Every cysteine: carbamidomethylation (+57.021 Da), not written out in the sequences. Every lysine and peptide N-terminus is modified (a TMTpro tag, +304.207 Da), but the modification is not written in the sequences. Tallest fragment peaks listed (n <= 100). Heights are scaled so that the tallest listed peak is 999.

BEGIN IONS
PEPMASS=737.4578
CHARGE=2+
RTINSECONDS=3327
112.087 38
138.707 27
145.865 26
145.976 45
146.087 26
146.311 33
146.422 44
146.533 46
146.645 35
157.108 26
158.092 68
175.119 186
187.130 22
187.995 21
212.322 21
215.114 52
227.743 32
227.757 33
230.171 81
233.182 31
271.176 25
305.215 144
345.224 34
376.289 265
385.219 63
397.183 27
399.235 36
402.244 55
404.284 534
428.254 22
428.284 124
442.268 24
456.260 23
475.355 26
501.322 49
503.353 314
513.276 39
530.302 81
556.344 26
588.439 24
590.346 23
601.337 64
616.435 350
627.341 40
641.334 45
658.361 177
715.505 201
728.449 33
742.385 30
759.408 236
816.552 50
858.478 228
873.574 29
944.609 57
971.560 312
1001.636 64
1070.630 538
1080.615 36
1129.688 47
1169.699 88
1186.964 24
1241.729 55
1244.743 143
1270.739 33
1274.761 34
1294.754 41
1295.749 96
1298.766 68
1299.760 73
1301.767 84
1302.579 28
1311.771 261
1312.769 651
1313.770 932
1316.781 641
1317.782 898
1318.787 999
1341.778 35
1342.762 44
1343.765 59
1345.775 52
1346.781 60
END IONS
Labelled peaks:
| m/z | ion |
|---|---|
| 175.119 | y1 +R |
| 345.224 | y3 +LG |
| 402.244 | y4 +G |
| 530.302 | y6 +GA |
| 601.337 | y7 +A |
| 658.361 | y8 +G |
| 759.408 | y9 +T |
| 858.478 | y10 +V |
| 971.560 | y11 +L |
| 1070.630 | y12 +V |
| 404.284 | b1 +V |
| 503.353 | b2 +V |
| 616.435 | b3 +L |
| 715.505 | b4 +V |
| 816.552 | b5 +T |
| 873.574 | b6 +G |
| 944.609 | b7 +A |
| 1001.636 | b8 +G |
| 1129.688 | b10 +AG |
| 157.108 | y1-H2O |
| 158.092 | y1-NH3 |
| 215.114 | y2-NH3 |
| 385.219 | y4-NH3 |
| 456.260 | y5-NH3 |
| 513.276 | y6-NH3 |
| 641.334 | y8-NH3 |
| 742.385 | y9-NH3 |
| 376.289 | a1 |
| 475.355 | a2 |
| 588.439 | a3 |
| 728.449 | precursor-H2O++ |
| 112.087 | immonium R-NH3 |
| 305.215 | whole tag |
Leading candidate: VVLVTGAGAGLGR
Confidence: confident
Elemental formula: C59[13C]7H117N17[15N]2O18
Monoisotopic mass: 1472.9000 Da
Mass error: +0.7 ppm
Share of listed intensity explained: 41%
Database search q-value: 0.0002
Protein match: Peroxisomal multifunctional enzyme type 2 (HSD17B4, P51659)
Neutral mass: 1472.901 Da
Order taken from the database: L11-G12

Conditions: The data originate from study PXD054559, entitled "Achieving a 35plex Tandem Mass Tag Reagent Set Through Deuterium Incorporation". Source species: Homo sapiens. Recorded for this sample: material: cells. The proteins had been digested by trypsin. MS/MS fragmentation: HCD.